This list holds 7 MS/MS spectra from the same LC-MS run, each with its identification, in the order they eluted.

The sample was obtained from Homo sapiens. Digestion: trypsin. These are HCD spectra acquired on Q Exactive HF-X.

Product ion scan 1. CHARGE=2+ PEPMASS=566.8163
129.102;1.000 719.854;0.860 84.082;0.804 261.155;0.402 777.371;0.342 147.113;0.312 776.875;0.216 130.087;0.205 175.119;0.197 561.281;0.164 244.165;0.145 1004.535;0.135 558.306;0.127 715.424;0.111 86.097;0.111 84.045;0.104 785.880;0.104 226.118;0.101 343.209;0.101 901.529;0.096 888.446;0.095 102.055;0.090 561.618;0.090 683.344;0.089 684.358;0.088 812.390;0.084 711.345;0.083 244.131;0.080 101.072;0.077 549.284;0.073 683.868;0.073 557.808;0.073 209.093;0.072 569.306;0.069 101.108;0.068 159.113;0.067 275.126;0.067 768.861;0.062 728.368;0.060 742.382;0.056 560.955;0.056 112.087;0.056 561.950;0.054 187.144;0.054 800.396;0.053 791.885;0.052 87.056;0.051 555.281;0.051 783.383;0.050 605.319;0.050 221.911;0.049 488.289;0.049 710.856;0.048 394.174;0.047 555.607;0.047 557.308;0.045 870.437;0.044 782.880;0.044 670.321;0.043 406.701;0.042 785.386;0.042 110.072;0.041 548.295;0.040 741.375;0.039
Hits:
1. KCSVNLANKR [90%]
Molecular formula: C46H85N17O14S
Mass error: -0.2 ppm
Intensity explained: 23%
Peaks accounted for:
129.102;1.000 [n/a] 719.854;0.860 [n/a] 84.082;0.804 [imm. K-NH3] 261.155;0.402 [n/a] 777.371;0.342 [n/a] 147.113;0.312 [n/a] 776.875;0.216 [n/a] 130.087;0.205 [n/a] 175.119;0.197 [y1] 561.281;0.164 [n/a] 244.165;0.145 [n/a] 1004.535;0.135 [y9] 558.306;0.127 [parent-NH3++] 715.424;0.111 [y6] 86.097;0.111 [imm. L/I] 84.045;0.104 [n/a] 785.880;0.104 [n/a] 226.118;0.101 [n/a] 343.209;0.101 [n/a] 901.529;0.096 [y8] 888.446;0.095 [n/a] 102.055;0.090 [n/a] 561.618;0.090 [n/a] 683.344;0.089 [n/a] 684.358;0.088 [n/a] 812.390;0.084 [n/a] 711.345;0.083 [n/a] 244.131;0.080 [n/a] 101.072;0.077 [n/a] 549.284;0.073 [n/a] 683.868;0.073 [n/a] 557.808;0.073 [parent-H2O++] 209.093;0.072 [n/a] 569.306;0.069 [n/a] 101.108;0.068 [a1] 159.113;0.067 [n/a] 275.126;0.067 [n/a] 768.861;0.062 [n/a] 728.368;0.060 [n/a] 742.382;0.056 [n/a] 560.955;0.056 [n/a] 112.087;0.056 [imm. R-NH3] 561.950;0.054 [n/a] 187.144;0.054 [n/a] 800.396;0.053 [n/a] 791.885;0.052 [n/a] 87.056;0.051 [imm. N] 555.281;0.051 [n/a] 783.383;0.050 [n/a] 605.319;0.050 [n/a] 221.911;0.049 [n/a] 488.289;0.049 [y4] 710.856;0.048 [n/a] 394.174;0.047 [n/a] 555.607;0.047 [n/a] 557.308;0.045 [n/a] 870.437;0.044 [n/a] 782.880;0.044 [n/a] 670.321;0.043 [n/a] 406.701;0.042 [b8-H2O++] 785.386;0.042 [n/a] 110.072;0.041 [n/a] 548.295;0.040 [n/a] 741.375;0.039 [n/a]

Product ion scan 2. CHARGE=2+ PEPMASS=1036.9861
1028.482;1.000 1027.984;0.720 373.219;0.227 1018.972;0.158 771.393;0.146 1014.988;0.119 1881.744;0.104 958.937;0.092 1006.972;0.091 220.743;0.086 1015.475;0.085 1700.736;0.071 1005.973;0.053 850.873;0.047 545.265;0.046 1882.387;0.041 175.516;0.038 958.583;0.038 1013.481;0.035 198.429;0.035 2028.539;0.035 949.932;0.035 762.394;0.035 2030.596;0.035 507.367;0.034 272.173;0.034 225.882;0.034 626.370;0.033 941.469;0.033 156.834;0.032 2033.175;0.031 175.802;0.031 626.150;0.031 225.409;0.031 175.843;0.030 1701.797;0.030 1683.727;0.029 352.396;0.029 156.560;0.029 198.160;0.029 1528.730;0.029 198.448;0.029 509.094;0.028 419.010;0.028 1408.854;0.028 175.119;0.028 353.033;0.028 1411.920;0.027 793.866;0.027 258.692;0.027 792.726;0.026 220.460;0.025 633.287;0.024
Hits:
1. SGQGSDRGSGSRPGIEGDTPR [90%]
Molecular formula: C80H133N31O34
Mass error: -2.6 ppm
Intensity explained: 59%
Peaks accounted for:
1028.482;1.000 [parent-NH3++] 1027.984;0.720 [parent-H2O++] 373.219;0.227 [y3] 1018.972;0.158 [n/a] 771.393;0.146 [y15++] 1014.988;0.119 [n/a] 1881.744;0.104 [n/a] 958.937;0.092 [n/a] 1006.972;0.091 [n/a] 220.743;0.086 [n/a] 1015.475;0.085 [n/a] 1700.736;0.071 [b18] 1005.973;0.053 [n/a] 850.873;0.047 [b18++] 545.265;0.046 [y5] 1882.387;0.041 [n/a] 175.516;0.038 [n/a] 958.583;0.038 [n/a] 1013.481;0.035 [n/a] 198.429;0.035 [n/a] 2028.539;0.035 [n/a] 949.932;0.035 [b20++] 762.394;0.035 [y15-H2O++] 2030.596;0.035 [n/a] 507.367;0.034 [n/a] 272.173;0.034 [y2] 225.882;0.034 [n/a] 626.370;0.033 [n/a] 941.469;0.033 [y9] 156.834;0.032 [n/a] 2033.175;0.031 [n/a] 175.802;0.031 [n/a] 626.150;0.031 [n/a] 225.409;0.031 [n/a] 175.843;0.030 [n/a] 1701.797;0.030 [n/a] 1683.727;0.029 [b18-NH3] 352.396;0.029 [n/a] 156.560;0.029 [n/a] 198.160;0.029 [n/a] 1528.730;0.029 [b16] 198.448;0.029 [n/a] 509.094;0.028 [n/a] 419.010;0.028 [n/a] 1408.854;0.028 [n/a] 175.119;0.028 [y1] 353.033;0.028 [n/a] 1411.920;0.027 [n/a] 793.866;0.027 [n/a] 258.692;0.027 [n/a] 792.726;0.026 [n/a] 220.460;0.025 [n/a] 633.287;0.024 [n/a]

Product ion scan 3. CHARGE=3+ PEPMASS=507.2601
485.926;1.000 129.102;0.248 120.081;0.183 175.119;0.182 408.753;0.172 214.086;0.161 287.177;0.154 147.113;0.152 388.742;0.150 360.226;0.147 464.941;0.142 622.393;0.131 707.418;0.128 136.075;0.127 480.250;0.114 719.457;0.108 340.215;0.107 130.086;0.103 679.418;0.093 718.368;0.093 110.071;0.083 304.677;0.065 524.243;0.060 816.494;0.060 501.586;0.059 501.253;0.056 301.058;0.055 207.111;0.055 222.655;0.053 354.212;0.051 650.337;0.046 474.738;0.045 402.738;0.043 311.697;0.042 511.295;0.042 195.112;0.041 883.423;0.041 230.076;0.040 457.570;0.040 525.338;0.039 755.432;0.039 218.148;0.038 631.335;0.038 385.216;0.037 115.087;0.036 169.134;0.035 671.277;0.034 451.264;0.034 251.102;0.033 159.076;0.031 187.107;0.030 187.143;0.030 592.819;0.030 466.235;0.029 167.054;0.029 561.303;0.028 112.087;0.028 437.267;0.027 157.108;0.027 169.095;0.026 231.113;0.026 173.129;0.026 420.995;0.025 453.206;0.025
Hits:
1. RDLTQM[Oxidation]ADELRR [90%]
Molecular formula: C60H106N22O22S
Mass error: +0.8 ppm
Intensity explained: 30%
Peaks accounted for:
485.926;1.000 [parent-CH4SO+++] 129.102;0.248 [n/a] 120.081;0.183 [n/a] 175.119;0.182 [y1] 408.753;0.172 [n/a] 214.086;0.161 [n/a] 287.177;0.154 [y4++] 147.113;0.152 [n/a] 388.742;0.150 [n/a] 360.226;0.147 [n/a] 464.941;0.142 [n/a] 622.393;0.131 [n/a] 707.418;0.128 [n/a] 136.075;0.127 [n/a] 480.250;0.114 [n/a] 719.457;0.108 [n/a] 340.215;0.107 [n/a] 130.086;0.103 [n/a] 679.418;0.093 [n/a] 718.368;0.093 [n/a] 110.071;0.083 [n/a] 304.677;0.065 [n/a] 524.243;0.060 [n/a] 816.494;0.060 [n/a] 501.586;0.059 [parent-NH3+++] 501.253;0.056 [parent-H2O+++] 301.058;0.055 [n/a] 207.111;0.055 [n/a] 222.655;0.053 [y3++] 354.212;0.051 [n/a] 650.337;0.046 [n/a] 474.738;0.045 [n/a] 402.738;0.043 [n/a] 311.697;0.042 [n/a] 511.295;0.042 [n/a] 195.112;0.041 [n/a] 883.423;0.041 [b8-CH4SO] 230.076;0.040 [n/a] 457.570;0.040 [n/a] 525.338;0.039 [n/a] 755.432;0.039 [n/a] 218.148;0.038 [n/a] 631.335;0.038 [n/a] 385.216;0.037 [b3] 115.087;0.036 [n/a] 169.134;0.035 [n/a] 671.277;0.034 [n/a] 451.264;0.034 [n/a] 251.102;0.033 [n/a] 159.076;0.031 [n/a] 187.107;0.030 [n/a] 187.143;0.030 [n/a] 592.819;0.030 [n/a] 466.235;0.029 [n/a] 167.054;0.029 [n/a] 561.303;0.028 [n/a] 112.087;0.028 [imm. R-NH3] 437.267;0.027 [n/a] 157.108;0.027 [y1-H2O] 169.095;0.026 [n/a] 231.113;0.026 [n/a] 173.129;0.026 [n/a] 420.995;0.025 [n/a] 453.206;0.025 [n/a]
Likely interfering peptide: GGDLM[Oxidation]AYDR, charge 2, m/z 507.22; its peaks: b3 230.076, y3 453.206, y4 524.243, y5 671.277

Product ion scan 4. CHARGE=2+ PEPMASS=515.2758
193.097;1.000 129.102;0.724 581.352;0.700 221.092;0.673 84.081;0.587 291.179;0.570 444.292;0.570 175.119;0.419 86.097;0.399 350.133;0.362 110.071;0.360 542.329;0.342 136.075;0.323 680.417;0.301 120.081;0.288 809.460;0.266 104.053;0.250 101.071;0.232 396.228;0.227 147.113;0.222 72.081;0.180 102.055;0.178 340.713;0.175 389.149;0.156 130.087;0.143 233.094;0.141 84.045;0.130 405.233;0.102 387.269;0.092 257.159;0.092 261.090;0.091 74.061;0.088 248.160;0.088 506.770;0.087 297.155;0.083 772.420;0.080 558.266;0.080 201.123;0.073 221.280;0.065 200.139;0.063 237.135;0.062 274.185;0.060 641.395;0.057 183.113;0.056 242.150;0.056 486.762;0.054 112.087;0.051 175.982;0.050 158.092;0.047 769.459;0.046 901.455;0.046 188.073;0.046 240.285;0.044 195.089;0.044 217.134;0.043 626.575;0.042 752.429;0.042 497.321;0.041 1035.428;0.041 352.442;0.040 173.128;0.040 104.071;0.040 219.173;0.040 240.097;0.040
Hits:
1. GYEVHGIVR [99%]
Molecular formula: C46H72N14O13
Mass error: -3.2 ppm
Intensity explained: 61%
Peaks accounted for:
193.097;1.000 [a2] 129.102;0.724 [n/a] 581.352;0.700 [y5] 221.092;0.673 [b2] 84.081;0.587 [n/a] 291.179;0.570 [y5++] 444.292;0.570 [y4] 175.119;0.419 [y1] 86.097;0.399 [imm. L/I] 350.133;0.362 [b3] 110.071;0.360 [imm. H] 542.329;0.342 [n/a] 136.075;0.323 [imm. Y] 680.417;0.301 [y6] 120.081;0.288 [n/a] 809.460;0.266 [y7] 104.053;0.250 [n/a] 101.071;0.232 [n/a] 396.228;0.227 [y7-H2O++] 147.113;0.222 [n/a] 72.081;0.180 [imm. V] 102.055;0.178 [imm. E] 340.713;0.175 [y6++] 389.149;0.156 [n/a] 130.087;0.143 [n/a] 233.094;0.141 [n/a] 84.045;0.130 [imm. E-H2O] 405.233;0.102 [y7++] 387.269;0.092 [y3] 257.159;0.092 [y2-NH3] 261.090;0.091 [n/a] 74.061;0.088 [n/a] 248.160;0.088 [n/a] 506.770;0.087 [n/a] 297.155;0.083 [n/a] 772.420;0.080 [n/a] 558.266;0.080 [n/a] 201.123;0.073 [n/a] 221.280;0.065 [n/a] 200.139;0.063 [n/a] 237.135;0.062 [internal-VH] 274.185;0.060 [y2] 641.395;0.057 [n/a] 183.113;0.056 [n/a] 242.150;0.056 [n/a] 486.762;0.054 [y8++] 112.087;0.051 [imm. R-NH3] 175.982;0.050 [n/a] 158.092;0.047 [y1-NH3] 769.459;0.046 [n/a] 901.455;0.046 [n/a] 188.073;0.046 [n/a] 240.285;0.044 [n/a] 195.089;0.044 [internal-HG] 217.134;0.043 [n/a] 626.575;0.042 [n/a] 752.429;0.042 [n/a] 497.321;0.041 [n/a] 1035.428;0.041 [n/a] 352.442;0.040 [n/a] 173.128;0.040 [n/a] 104.071;0.040 [n/a] 219.173;0.040 [n/a] 240.097;0.040 [n/a]

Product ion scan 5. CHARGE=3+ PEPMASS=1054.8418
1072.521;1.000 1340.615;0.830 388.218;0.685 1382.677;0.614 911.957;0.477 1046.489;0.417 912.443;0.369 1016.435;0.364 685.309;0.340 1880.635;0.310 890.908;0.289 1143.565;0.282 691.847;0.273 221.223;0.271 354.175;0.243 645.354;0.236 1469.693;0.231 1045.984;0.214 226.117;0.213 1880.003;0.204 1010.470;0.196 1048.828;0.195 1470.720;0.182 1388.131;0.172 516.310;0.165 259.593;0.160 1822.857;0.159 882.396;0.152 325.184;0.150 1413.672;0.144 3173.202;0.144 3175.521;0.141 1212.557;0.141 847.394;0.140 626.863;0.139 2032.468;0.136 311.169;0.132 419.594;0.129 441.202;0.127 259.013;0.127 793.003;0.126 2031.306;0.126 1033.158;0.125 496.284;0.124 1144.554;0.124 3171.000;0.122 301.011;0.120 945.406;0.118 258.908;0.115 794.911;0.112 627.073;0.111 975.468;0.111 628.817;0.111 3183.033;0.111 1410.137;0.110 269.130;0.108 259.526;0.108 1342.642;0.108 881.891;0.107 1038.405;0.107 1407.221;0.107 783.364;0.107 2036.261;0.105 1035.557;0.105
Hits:
1. [Acetyl]-MEEGGRDKAPVQPQQSPAAAPGGTDEKPSGK [90%]
Molecular formula: C131H212N40O49S
Mass error: -0.4 ppm
Intensity explained: 63%
Peaks accounted for:
1072.521;1.000 [y11] 1340.615;0.830 [b12] 388.218;0.685 [y4] 1382.677;0.614 [y15] 911.957;0.477 [y19++] 1046.489;0.417 [b20++ isotope] 912.443;0.369 [n/a] 1016.435;0.364 [b9] 685.309;0.340 [n/a] 1880.635;0.310 [n/a] 890.908;0.289 [b16++] 1143.565;0.282 [y12] 691.847;0.273 [y15++] 221.223;0.271 [n/a] 354.175;0.243 [internal-QPQ] 645.354;0.236 [y6] 1469.693;0.231 [y16] 1045.984;0.214 [b20++] 226.117;0.213 [internal-QP] 1880.003;0.204 [n/a] 1010.470;0.196 [b19++] 1048.828;0.195 [parent-H2O+++] 1470.720;0.182 [n/a] 1388.131;0.172 [b27++] 516.310;0.165 [y5] 259.593;0.160 [n/a] 1822.857;0.159 [y19] 882.396;0.152 [b16-NH3++] 325.184;0.150 [internal-PVQ] 1413.672;0.144 [n/a] 3173.202;0.144 [n/a] 3175.521;0.141 [n/a] 1212.557;0.141 [b11] 847.394;0.140 [b15++] 626.863;0.139 [n/a] 2032.468;0.136 [n/a] 311.169;0.132 [internal-PAAA] 419.594;0.129 [n/a] 441.202;0.127 [internal-PQQS] 259.013;0.127 [n/a] 793.003;0.126 [n/a] 2031.306;0.126 [n/a] 1033.158;0.125 [n/a] 496.284;0.124 [n/a] 1144.554;0.124 [n/a] 3171.000;0.122 [n/a] 301.011;0.120 [n/a] 945.406;0.118 [b8] 258.908;0.115 [n/a] 794.911;0.112 [n/a] 627.073;0.111 [n/a] 975.468;0.111 [y10] 628.817;0.111 [n/a] 3183.033;0.111 [n/a] 1410.137;0.110 [n/a] 269.130;0.108 [n/a] 259.526;0.108 [n/a] 1342.642;0.108 [n/a] 881.891;0.107 [b16-H2O++] 1038.405;0.107 [n/a] 1407.221;0.107 [n/a] 783.364;0.107 [b14++] 2036.261;0.105 [n/a] 1035.557;0.105 [n/a]

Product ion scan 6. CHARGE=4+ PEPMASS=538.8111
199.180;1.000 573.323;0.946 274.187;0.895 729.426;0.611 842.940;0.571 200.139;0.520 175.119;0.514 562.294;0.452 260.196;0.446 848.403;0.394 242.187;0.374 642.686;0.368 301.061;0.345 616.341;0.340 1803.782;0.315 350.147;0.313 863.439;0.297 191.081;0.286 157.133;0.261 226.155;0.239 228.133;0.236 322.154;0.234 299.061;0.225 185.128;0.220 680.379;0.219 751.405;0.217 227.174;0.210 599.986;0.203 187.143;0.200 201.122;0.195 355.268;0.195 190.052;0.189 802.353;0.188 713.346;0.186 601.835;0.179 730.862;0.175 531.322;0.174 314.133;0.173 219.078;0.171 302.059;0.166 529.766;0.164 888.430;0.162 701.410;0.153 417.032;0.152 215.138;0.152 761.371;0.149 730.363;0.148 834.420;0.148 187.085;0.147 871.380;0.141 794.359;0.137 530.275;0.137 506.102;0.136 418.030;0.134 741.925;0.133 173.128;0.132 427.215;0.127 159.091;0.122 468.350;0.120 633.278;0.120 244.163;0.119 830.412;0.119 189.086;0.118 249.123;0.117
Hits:
1. ILKLPKEEDSANLKPSELK [90%]
Molecular formula: C96H166N24O31
Mass error: +0.1 ppm
Intensity explained: 36%
Peaks accounted for:
199.180;1.000 [a2] 573.323;0.946 [y5] 274.187;0.895 [n/a] 729.426;0.611 [n/a] 842.940;0.571 [y15++] 200.139;0.520 [n/a] 175.119;0.514 [n/a] 562.294;0.452 [y15+++] 260.196;0.446 [y2] 848.403;0.394 [n/a] 242.187;0.374 [y2-H2O] 642.686;0.368 [y17+++] 301.061;0.345 [n/a] 616.341;0.340 [n/a] 1803.782;0.315 [n/a] 350.147;0.313 [n/a] 863.439;0.297 [n/a] 191.081;0.286 [n/a] 157.133;0.261 [n/a] 226.155;0.239 [n/a] 228.133;0.236 [n/a] 322.154;0.234 [n/a] 299.061;0.225 [n/a] 185.128;0.220 [n/a] 680.379;0.219 [y18+++] 751.405;0.217 [n/a] 227.174;0.210 [b2] 599.986;0.203 [y16+++] 187.143;0.200 [n/a] 201.122;0.195 [n/a] 355.268;0.195 [b3] 190.052;0.189 [n/a] 802.353;0.188 [n/a] 713.346;0.186 [n/a] 601.835;0.179 [n/a] 730.862;0.175 [y13++ isotope] 531.322;0.174 [n/a] 314.133;0.173 [internal-PSE] 219.078;0.171 [n/a] 302.059;0.166 [n/a] 529.766;0.164 [n/a] 888.430;0.162 [n/a] 701.410;0.153 [y6] 417.032;0.152 [n/a] 215.138;0.152 [n/a] 761.371;0.149 [n/a] 730.363;0.148 [y13++] 834.420;0.148 [y15-NH3++] 187.085;0.147 [n/a] 871.380;0.141 [n/a] 794.359;0.137 [n/a] 530.275;0.137 [n/a] 506.102;0.136 [n/a] 418.030;0.134 [n/a] 741.925;0.133 [n/a] 173.128;0.132 [n/a] 427.215;0.127 [internal-PSEL] 159.091;0.122 [n/a] 468.350;0.120 [b4] 633.278;0.120 [n/a] 244.163;0.119 [n/a] 830.412;0.119 [n/a] 189.086;0.118 [n/a] 249.123;0.117 [n/a]

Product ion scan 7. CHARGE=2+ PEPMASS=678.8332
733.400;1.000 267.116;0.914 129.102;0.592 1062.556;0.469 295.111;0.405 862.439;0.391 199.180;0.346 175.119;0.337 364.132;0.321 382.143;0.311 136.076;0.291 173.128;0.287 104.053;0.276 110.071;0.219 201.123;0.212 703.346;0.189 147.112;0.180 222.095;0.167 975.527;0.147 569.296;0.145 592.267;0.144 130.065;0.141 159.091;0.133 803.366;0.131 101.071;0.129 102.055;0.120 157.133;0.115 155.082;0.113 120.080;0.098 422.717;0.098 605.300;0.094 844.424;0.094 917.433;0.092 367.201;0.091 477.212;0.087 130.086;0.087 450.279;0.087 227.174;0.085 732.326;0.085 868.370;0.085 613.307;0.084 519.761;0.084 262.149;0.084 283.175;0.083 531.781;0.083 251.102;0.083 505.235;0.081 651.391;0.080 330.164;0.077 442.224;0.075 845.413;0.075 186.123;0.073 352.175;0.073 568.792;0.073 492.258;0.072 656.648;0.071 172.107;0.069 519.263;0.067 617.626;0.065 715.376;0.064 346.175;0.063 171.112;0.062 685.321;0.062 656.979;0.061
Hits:
1. MYSIEPADRFK [99%]
Molecular formula: C61H93N15O18S
Mass error: -1.9 ppm
Intensity explained: 63%
Peaks accounted for:
733.400;1.000 [y6] 267.116;0.914 [a2] 129.102;0.592 [y1-H2O] 1062.556;0.469 [y9] 295.111;0.405 [b2] 862.439;0.391 [y7] 199.180;0.346 [n/a] 175.119;0.337 [n/a] 364.132;0.321 [b3-H2O] 382.143;0.311 [b3] 136.076;0.291 [imm. Y] 173.128;0.287 [internal-SI-CO] 104.053;0.276 [imm. M] 110.071;0.219 [n/a] 201.123;0.212 [internal-SI] 703.346;0.189 [n/a] 147.112;0.180 [y1] 222.095;0.167 [n/a] 975.527;0.147 [y8] 569.296;0.145 [n/a] 592.267;0.144 [n/a] 130.065;0.141 [n/a] 159.091;0.133 [n/a] 803.366;0.131 [n/a] 101.071;0.129 [n/a] 102.055;0.120 [imm. E] 157.133;0.115 [n/a] 155.082;0.113 [n/a] 120.080;0.098 [imm. F] 422.717;0.098 [y7-H2O++] 605.300;0.094 [n/a] 844.424;0.094 [y7-H2O] 917.433;0.092 [n/a] 367.201;0.091 [y6++] 477.212;0.087 [b4-H2O] 130.086;0.087 [y1-NH3] 450.279;0.087 [y3] 227.174;0.085 [n/a] 732.326;0.085 [n/a] 868.370;0.085 [n/a] 613.307;0.084 [y10++] 519.761;0.084 [n/a] 262.149;0.084 [n/a] 283.175;0.083 [n/a] 531.781;0.083 [y9++] 251.102;0.083 [internal-YS] 505.235;0.081 [n/a] 651.391;0.080 [n/a] 330.164;0.077 [internal-SIE] 442.224;0.075 [n/a] 845.413;0.075 [y7-NH3] 186.123;0.073 [n/a] 352.175;0.073 [n/a] 568.792;0.073 [n/a] 492.258;0.072 [n/a] 656.648;0.071 [n/a] 172.107;0.069 [n/a] 519.263;0.067 [n/a] 617.626;0.065 [n/a] 715.376;0.064 [n/a] 346.175;0.063 [n/a] 171.112;0.062 [n/a] 685.321;0.062 [n/a] 656.979;0.061 [n/a]